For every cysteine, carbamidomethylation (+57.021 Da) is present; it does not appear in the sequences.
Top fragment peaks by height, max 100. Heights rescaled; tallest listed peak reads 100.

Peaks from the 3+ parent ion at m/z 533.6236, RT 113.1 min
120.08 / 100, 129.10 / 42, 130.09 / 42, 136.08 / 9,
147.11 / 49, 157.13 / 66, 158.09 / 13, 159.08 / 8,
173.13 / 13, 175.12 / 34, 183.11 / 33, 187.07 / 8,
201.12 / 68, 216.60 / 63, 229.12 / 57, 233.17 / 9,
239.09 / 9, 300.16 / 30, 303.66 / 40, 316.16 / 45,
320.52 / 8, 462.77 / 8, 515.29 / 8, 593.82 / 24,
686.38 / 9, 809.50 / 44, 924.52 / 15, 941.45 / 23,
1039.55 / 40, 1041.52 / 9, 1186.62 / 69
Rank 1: LDAIFDDFRLFVK (confident)
Mods: none | Calculated monoisotopic mass: 1597.8504 Da | Precursor mass error: -0.9 ppm | Backbone bonds with an ion: 7 of 12 | From protein: NAD(P)H-dependent oxidoreductase (IGS65_002800, A0AAX1K3X4) | Residues the ladder does not order: L1-D2, F8-V12
Peak labels:
ion	m/z
immonium F	120.08
y1-H2O	129.10
y1-NH3	130.09
y1	147.11
int. DA-CO	159.08
int. DA	187.07
a2	201.12
b2	229.12
b3	300.16
y7^2+	462.77
y9^2+	593.82
y6	809.50
y7	924.52
y8	1039.55
y9	1186.62

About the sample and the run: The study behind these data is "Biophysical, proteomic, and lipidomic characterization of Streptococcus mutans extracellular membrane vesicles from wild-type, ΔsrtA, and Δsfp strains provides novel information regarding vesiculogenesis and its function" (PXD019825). The sample was prepared from Streptococcus mutans serotype C. Recorded for this sample: material: cytoplasmic membrane; medium: Terleckyj defined medium; genotype: wild type. The digest was prepared with trypsin. Acquisition was done on Q Exactive HF.